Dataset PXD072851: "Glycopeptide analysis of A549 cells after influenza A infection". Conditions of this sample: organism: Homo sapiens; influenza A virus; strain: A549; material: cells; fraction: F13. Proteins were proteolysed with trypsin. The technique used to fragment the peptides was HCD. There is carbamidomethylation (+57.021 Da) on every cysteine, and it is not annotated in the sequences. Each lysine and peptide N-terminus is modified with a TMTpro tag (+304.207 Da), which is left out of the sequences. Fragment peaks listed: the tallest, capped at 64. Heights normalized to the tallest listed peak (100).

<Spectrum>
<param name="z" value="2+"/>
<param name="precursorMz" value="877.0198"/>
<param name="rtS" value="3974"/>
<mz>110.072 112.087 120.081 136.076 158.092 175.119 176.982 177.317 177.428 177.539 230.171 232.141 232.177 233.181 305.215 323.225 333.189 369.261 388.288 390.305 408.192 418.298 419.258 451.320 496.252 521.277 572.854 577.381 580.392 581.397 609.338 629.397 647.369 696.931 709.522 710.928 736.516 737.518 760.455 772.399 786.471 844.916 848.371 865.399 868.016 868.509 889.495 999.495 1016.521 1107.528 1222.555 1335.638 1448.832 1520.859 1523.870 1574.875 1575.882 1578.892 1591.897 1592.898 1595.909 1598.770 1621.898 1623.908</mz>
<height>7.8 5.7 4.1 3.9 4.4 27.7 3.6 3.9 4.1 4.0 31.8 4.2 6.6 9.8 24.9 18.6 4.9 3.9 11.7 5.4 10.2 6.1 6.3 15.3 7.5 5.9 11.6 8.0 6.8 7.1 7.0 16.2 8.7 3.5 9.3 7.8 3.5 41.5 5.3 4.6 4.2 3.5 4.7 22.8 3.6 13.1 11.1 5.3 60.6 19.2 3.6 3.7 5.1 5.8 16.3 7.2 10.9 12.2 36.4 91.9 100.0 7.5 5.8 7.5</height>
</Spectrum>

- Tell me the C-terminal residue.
  Arginine, written R.

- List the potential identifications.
  1. KPFYLYTGR	high

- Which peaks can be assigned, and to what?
  112.087: Imm-R-NH3; 120.081: Imm-F; 136.076: Imm-Y; 158.092: y1-NH3; 175.119: y1; 232.141: y2; 305.215: cleaved tag; 333.189: y3; 408.192: internal PFY; 496.252: y4; 521.277: internal PFYL; 572.854: b4^2; 609.338: y5; 629.397: b5^2; 709.522: a1; 710.928: b6^2; 737.518: b1; 772.399: y6; 868.016: precursor-H2O^2; 868.509: precursor-NH3^2; 999.495: y8-NH3; 1016.521: y8

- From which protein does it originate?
  Tryptophan--tRNA ligase, cytoplasmic (WARS1, P23381, Homo sapiens), residues 154 to 162.